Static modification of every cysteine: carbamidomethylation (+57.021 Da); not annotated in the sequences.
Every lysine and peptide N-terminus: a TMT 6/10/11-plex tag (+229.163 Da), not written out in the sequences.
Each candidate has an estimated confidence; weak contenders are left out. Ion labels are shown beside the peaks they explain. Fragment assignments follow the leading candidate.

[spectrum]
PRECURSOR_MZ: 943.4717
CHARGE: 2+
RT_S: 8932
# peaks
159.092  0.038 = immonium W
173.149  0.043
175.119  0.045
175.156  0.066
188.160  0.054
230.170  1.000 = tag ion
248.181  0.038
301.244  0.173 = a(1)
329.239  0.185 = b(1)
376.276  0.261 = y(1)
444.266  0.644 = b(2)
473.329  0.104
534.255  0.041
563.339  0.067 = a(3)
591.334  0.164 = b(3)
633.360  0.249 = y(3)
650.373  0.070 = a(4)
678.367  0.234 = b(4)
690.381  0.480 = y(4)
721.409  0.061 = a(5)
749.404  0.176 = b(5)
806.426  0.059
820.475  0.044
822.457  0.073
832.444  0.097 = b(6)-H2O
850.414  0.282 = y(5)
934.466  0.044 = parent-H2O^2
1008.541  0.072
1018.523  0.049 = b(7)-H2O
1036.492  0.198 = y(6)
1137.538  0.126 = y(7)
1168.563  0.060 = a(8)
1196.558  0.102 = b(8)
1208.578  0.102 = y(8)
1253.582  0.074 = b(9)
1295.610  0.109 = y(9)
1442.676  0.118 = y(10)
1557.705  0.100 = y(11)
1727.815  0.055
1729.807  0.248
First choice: VDFSATWCGPCK, firm, 99%
Mass error: +1.1 ppm
Source protein: Thioredoxin (TXN, P10599)
Residues: 25-36
Taxon: Homo sapiens
Order taken from the database: P10-C11

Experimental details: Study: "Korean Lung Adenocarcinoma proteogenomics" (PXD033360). The sample was taken from Homo sapiens. Protease: trypsin. The instrument in this experiment was Q Exactive; ions were fragmented by HCD.